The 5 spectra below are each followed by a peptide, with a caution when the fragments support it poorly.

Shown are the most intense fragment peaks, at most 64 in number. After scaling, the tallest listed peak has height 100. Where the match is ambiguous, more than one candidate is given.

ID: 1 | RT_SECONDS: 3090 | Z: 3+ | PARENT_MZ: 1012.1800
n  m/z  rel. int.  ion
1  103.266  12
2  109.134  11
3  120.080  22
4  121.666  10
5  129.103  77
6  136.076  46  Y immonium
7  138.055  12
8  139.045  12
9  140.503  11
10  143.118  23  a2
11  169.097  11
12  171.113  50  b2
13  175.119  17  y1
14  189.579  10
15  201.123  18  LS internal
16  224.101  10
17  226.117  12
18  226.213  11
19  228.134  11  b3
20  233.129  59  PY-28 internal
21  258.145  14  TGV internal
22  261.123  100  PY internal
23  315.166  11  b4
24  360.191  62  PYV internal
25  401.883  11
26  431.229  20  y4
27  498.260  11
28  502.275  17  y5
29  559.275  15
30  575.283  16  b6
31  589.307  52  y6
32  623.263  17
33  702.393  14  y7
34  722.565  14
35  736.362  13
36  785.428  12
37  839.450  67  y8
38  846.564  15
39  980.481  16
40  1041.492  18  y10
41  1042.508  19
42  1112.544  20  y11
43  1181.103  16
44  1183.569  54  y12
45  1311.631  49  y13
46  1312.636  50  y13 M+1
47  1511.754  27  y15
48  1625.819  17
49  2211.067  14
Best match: AVGSPYVVESTGVYLSIQAASDHISAGAQR selected as M+1, 0.85
Protein match: Glyceraldehyde-3-phosphate dehydrogenase, testis-specific (GAPDHS, O14556) | Protein positions: 160-189 | Protein's organism: Homo sapiens | Neutral mass: 3033.518 Da (M+1 peak)

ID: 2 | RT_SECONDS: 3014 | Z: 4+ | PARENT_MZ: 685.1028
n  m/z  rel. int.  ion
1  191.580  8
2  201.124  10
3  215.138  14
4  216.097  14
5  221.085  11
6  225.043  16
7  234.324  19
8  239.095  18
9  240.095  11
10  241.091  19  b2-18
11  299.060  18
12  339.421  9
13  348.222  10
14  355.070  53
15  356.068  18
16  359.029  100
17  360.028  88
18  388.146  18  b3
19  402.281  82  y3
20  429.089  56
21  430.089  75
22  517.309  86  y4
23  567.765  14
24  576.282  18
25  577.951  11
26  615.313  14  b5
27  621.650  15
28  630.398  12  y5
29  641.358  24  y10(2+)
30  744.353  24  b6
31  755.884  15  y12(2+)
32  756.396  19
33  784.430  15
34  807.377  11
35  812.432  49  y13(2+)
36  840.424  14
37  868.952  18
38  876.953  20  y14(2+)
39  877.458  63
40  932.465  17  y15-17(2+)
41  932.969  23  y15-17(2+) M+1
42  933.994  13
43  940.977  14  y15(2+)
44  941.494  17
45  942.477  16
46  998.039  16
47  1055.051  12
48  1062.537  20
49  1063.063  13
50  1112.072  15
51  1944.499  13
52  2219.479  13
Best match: (+43.01)-TNEKVELQELNDRFANYIDKVR, 0.99
Protein match: Vimentin (VIM, P08670) | Protein positions: 101-122 | Protein's organism: Homo sapiens | Neutral mass: 2736.382 Da

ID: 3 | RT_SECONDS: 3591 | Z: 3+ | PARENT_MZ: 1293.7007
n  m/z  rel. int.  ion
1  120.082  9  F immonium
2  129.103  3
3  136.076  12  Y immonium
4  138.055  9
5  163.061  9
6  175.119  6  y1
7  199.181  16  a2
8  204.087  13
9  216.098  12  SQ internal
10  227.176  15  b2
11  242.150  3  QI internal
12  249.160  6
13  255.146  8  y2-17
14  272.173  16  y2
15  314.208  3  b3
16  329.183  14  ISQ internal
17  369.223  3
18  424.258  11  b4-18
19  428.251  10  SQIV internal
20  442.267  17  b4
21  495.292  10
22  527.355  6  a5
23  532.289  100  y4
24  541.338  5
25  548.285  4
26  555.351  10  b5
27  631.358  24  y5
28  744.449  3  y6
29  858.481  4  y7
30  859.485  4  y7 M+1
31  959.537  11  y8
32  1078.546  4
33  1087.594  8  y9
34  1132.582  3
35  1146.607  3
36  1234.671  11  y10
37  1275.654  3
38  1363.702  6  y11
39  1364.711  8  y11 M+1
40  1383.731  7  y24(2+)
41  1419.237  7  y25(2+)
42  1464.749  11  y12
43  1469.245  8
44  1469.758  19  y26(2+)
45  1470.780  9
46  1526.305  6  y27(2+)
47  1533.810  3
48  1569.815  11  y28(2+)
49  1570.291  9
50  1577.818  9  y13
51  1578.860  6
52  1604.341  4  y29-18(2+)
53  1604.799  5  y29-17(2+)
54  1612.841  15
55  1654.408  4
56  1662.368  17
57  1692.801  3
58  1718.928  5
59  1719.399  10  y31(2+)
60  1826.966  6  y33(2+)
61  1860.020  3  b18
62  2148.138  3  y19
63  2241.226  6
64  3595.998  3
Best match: LISQIVSSITASLRFDGALN(+0.98)VDLTEFQTNLVPYPR, 0.80 / LISQIVSSITASLRFDGALNVDLTEFQTNLVPYPR selected as M+1, 0.05
Neutral mass: 3878.080 Da

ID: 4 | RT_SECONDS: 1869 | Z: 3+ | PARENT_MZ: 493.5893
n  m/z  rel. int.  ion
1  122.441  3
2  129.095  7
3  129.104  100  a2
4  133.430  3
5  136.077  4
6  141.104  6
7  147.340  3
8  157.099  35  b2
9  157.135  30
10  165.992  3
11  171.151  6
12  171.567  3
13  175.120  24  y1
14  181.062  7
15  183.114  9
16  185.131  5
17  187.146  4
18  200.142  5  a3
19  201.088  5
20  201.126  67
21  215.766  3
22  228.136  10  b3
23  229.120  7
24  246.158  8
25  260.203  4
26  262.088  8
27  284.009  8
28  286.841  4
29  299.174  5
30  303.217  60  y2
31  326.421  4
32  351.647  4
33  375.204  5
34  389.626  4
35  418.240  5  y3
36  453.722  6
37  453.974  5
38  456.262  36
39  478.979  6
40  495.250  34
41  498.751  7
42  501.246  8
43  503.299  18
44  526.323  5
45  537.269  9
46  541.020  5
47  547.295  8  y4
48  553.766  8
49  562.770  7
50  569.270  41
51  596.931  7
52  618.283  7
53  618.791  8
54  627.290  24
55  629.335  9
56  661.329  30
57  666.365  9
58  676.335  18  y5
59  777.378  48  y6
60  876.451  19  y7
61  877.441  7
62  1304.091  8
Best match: GVAIN(+0.98)FVTEEDKR, 0.65 / GVAINFVTEEDKR selected as M+1, 0.30
Protein match: Eukaryotic initiation factor 4A-II (EIF4A2, Q14240) | Protein positions: 371-383 | Protein's organism: Homo sapiens | Neutral mass: 1477.746 Da

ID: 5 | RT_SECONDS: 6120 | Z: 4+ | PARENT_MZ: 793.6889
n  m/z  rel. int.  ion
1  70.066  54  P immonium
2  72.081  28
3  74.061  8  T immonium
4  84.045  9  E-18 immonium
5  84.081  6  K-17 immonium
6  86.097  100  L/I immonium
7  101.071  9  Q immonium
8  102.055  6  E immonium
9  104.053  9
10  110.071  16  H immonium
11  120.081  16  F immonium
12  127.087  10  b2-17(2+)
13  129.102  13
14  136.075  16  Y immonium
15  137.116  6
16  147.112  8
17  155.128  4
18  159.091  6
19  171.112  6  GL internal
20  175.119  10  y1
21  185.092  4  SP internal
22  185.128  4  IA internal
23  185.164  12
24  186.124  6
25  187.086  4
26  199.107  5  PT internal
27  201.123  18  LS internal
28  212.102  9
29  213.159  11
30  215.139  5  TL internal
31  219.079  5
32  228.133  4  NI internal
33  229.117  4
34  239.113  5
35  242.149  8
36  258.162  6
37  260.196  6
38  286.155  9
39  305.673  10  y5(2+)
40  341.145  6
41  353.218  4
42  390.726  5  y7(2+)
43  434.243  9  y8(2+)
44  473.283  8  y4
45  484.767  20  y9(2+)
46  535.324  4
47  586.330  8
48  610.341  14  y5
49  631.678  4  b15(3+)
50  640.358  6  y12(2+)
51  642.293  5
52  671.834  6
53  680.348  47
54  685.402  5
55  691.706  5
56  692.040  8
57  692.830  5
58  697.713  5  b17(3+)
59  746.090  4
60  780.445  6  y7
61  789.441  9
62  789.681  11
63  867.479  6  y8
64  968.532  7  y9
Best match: RLEFLYDKLREQTLSPTITSGLHNIAR, 0.90
Protein match: Protein transport protein Sec31A (SEC31A, O94979) | Protein positions: 1149-1175 | Protein's organism: Homo sapiens | Neutral mass: 3170.726 Da

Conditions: organism=Homo sapiens. Digestion protease: trypsin. Frag. method: HCD.